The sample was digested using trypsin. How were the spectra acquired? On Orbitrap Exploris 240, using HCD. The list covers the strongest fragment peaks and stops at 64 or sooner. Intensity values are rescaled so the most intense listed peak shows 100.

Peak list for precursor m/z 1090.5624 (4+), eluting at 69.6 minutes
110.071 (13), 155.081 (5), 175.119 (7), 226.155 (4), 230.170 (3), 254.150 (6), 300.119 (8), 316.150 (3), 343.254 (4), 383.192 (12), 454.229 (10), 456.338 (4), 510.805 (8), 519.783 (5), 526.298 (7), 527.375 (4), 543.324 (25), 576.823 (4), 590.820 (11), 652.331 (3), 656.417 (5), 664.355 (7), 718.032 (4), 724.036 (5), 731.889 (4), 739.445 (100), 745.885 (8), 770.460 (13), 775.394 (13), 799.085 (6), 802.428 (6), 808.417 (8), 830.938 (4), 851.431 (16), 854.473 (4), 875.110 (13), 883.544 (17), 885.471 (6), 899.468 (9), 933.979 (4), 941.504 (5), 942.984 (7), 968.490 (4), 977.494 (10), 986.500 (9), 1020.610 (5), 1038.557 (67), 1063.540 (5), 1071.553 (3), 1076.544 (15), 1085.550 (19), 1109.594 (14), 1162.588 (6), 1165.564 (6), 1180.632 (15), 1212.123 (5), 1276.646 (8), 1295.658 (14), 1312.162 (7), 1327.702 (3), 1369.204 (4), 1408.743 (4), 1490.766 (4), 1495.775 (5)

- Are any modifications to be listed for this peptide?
  Yes, this peptide carries a TMT 6/10/11-plex tag on the N-terminus and carbamidomethylation on C8.

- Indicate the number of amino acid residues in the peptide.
  The peptide is 40 residues long.

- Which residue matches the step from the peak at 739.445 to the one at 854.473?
  That is a gap of 115.028, so it matches aspartate (D) (residue mass 115.027).

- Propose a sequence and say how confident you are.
  (+229.16)-LLAENIHC(+57.02)FYLGHSSPTPGVEALGASLDAAPSDPVPASLR, 99%

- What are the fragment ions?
  - Imm-H, 110.071
- int. PG, 155.081
- y1, 175.119
- tag ion, 230.170
- int. PGV, 254.150
- int. PSD, 300.119
- int. SLD, 316.150
- b1, 343.254
- int. SPTP, 383.192
- int. PGVEA, 454.229
- b2, 456.338
- b7²⁺, 510.805
- y10²⁺, 519.783
- y5-NH3, 526.298
- b3, 527.375
- y5, 543.324
- b8²⁺, 590.820
- b4, 656.417
- b9²⁺, 664.355
- b17³⁺, 724.036
- y7, 739.445
- b10²⁺, 745.885
- b5, 770.460
- b19³⁺, 775.394
- b11²⁺, 802.428
- b20³⁺, 808.417
- b12²⁺, 830.938
- b21³⁺, 851.431
- y8, 854.473
- b22³⁺, 875.110
- b6, 883.544
- b13²⁺, 899.468
- b14-H2O²⁺, 933.979
- y9, 941.504
- b14²⁺, 942.984
- b15-H2O²⁺, 977.494
- b15²⁺, 986.500
- b7, 1020.610
- y10, 1038.557
- b17-H2O²⁺, 1076.544
- b17²⁺, 1085.550
- y11, 1109.594
- b19²⁺, 1162.588
- b8, 1180.632
- b20²⁺, 1212.123
- b21²⁺, 1276.646
- y13, 1295.658
- b22²⁺, 1312.162
- b9, 1327.702
- y14, 1408.743
- b10, 1490.766
- y15, 1495.775

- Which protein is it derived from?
  Long-chain fatty acid transport protein 5 (Slc27a5, Q4LDG0), residues 241 to 280.

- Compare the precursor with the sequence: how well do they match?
  The m/z calculates to 1090.5625, so the error is -0.1 ppm.

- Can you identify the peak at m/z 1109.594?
  The m/z 1109.594 peak is y11, meaning the last 11 residues (APSDPVPASLR), charge 1+.

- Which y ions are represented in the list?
  y1, y5, y7, y8, y9, y10, y11, y13, y14 and y15.